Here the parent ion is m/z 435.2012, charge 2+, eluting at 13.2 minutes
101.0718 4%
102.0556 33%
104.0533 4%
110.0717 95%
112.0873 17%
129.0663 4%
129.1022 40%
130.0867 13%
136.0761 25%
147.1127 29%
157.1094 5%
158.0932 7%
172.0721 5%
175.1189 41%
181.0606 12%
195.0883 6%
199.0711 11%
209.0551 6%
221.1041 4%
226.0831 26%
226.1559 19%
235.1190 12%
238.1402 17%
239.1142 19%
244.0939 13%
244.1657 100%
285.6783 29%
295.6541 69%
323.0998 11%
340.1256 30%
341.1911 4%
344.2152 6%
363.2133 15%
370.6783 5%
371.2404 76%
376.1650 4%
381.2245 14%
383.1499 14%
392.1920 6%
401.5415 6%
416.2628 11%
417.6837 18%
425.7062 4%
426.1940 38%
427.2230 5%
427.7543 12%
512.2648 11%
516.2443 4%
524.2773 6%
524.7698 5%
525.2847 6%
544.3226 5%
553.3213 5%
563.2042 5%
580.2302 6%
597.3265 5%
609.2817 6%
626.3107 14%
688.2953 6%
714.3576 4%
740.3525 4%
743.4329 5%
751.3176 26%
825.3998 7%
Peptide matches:
  ENNMHPK	high
PTMs: none
Formula: C35H56N12O12S
Calculated monoisotopic mass: 868.3861 Da
From protein: RAB7A-interacting MON1-CCZ1 complex subunit 1 (RIMOC1, A6NDU8)
Protein positions: 112-118
Observed mass: 868.388 Da
Peak annotations: 244.17 -> y2, 110.07 -> imm H, 129.10 -> y1-H2O, 426.19 -> precursor-H2O^2, 102.06 -> a1, 340.13 -> b3-H2O, 147.11 -> y1, 226.08 -> b2-H2O, 226.16 -> y2-H2O, 363.21 -> y3-H2O, 383.15 -> internal NMH, 626.31 -> y5, 381.22 -> y3, 244.09 -> b2, 130.09 -> y1-NH3, 235.12 -> internal HP, 512.26 -> y4, 609.28 -> y5-NH3, 370.68 -> y6^2, 740.35 -> y6, 104.05 -> imm M

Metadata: Origin (species): Homo sapiens. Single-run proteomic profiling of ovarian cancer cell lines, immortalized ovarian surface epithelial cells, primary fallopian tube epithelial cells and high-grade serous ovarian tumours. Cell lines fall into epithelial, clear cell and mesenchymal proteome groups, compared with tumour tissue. Sample details: material: cell line; strain: TOV112DR. Protease for the digest: trypsin. Peptide fragmentation: HCD.